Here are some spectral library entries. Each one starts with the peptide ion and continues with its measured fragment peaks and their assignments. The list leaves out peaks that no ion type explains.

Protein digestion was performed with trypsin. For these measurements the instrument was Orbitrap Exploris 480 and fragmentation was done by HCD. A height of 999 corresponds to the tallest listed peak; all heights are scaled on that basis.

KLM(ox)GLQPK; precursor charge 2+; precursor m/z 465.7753
101.0709:93 = immonium Q
101.1071:63 = a1
129.1021:999 = y1-H2O
130.0865:98 = y1-NH3
147.1126:237 = y1
226.1558:108 = y2-H2O
242.1859:49 = b2
244.1651:417 = y2
433.7770:229 = p-CH4SO 2+
457.2629:132 = p-NH3 2+
542.3316:94 = y5
559.3209:68 = b5
625.3665:107 = y6-CH4SO
659.3898:59 = a6
670.3619:59 = b6-NH3
687.3899:139 = b6
689.3664:150 = y6
738.4506:119 = y7-CH4SO
802.4481:165 = y7
ID confidence: probable, 90%
Alternative assignments: KLM(ox)GIQPK - unlikely, 10%

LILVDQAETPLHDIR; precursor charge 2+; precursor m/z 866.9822
158.0921:212 = y1-NH3
175.1186:210 = y1
185.1646:159 = int LV-CO
199.1801:565 = a2
213.1594:97 = int LV
227.1749:999 = b2
288.2022:594 = y2
328.1867:123 = int LVD
340.2590:692 = b3
403.2301:139 = y3
439.3281:99 = b4
540.2896:122 = y4
647.8218:119 = y11 2+
697.3553:191 = y12 2+
750.4244:669 = y6
753.8984:352 = y13 2+
851.4724:473 = y7
980.5143:477 = y8
1051.5519:529 = y9
1179.6055:354 = y10
1294.6366:879 = y11
1393.7086:370 = y12
1445.7711:153 = b13
1506.7832:171 = y13
ID confidence: confident, 99%

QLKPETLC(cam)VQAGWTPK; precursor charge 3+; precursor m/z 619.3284
101.0707:323 = a1
129.1020:669 = y1-H2O
133.0428:734 = immonium C(cam)
147.1129:192 = y1
159.0919:116 = immonium W
214.1544:157 = a2
226.1543:143 = y2-H2O
244.1649:999 = y2
328.1506:105 = int PET
345.2128:344 = y3
385.2039:199 = y7-H2O 2+
405.7408:120 = b7 2+
476.7468:154 = b8-H2O 2+
485.7546:145 = b8 2+
588.3121:550 = y5
659.3501:831 = y6
679.3784:105 = b6-H2O
697.3875:255 = b6
770.3856:435 = y7-NH3
787.4086:880 = y7
792.4550:131 = b7-H2O
810.4706:316 = b7
886.4785:444 = y8
953.4778:167 = b8-NH3
970.4962:216 = b8
1046.5061:313 = y9
ID confidence: confident, 99%

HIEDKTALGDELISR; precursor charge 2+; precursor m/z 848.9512
110.0710:372 = immonium H
175.1184:244 = y1
223.1549:665 = a2
251.1496:754 = b2
362.1774:195 = b3-H2O
380.1921:131 = b3
478.2657:171 = y9-H2O 2+
495.2172:297 = b4
617.3655:356 = y5
623.3098:186 = b5
780.4127:229 = y14 2+
789.4083:348 = y7
795.3975:138 = b7
839.9402:502 = p-H2O 2+
902.4904:254 = y8
908.4761:150 = b8
973.5301:288 = y9
1074.5781:542 = y10
1080.5286:151 = b10
1202.6737:275 = y11
1317.7029:248 = y12
1428.7147:104 = y13-H2O
1446.7422:999 = y13
ID confidence: probable, 90%

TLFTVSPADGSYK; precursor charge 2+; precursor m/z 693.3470
120.0806:526 = immonium F
129.1021:189 = y1-H2O
130.0863:60 = y1-NH3
136.0754:172 = immonium Y
147.1126:168 = y1
187.1082:58 = int VS
187.1438:999 = a2
201.1228:84 = int TV
215.1386:643 = b2
221.1279:107 = int FT-CO
231.1140:113 = int FT-H2O
233.1638:62 = int LF-CO
249.1232:161 = int FT
261.1590:73 = int LF
362.2070:122 = b3
369.1758:100 = y7 2+
445.2455:147 = b4-H2O
454.2287:154 = y4
463.2580:74 = b4
569.2540:76 = y5
577.2788:77 = y11-H2O 2+
684.3475:63 = p-H2O 2+
737.3451:560 = y7
824.3768:945 = y8
923.4448:433 = y9
989.4867:141 = b10
1024.4935:502 = y10
1153.5487:65 = y11-H2O
1171.5616:483 = y11
ID confidence: confident, 99%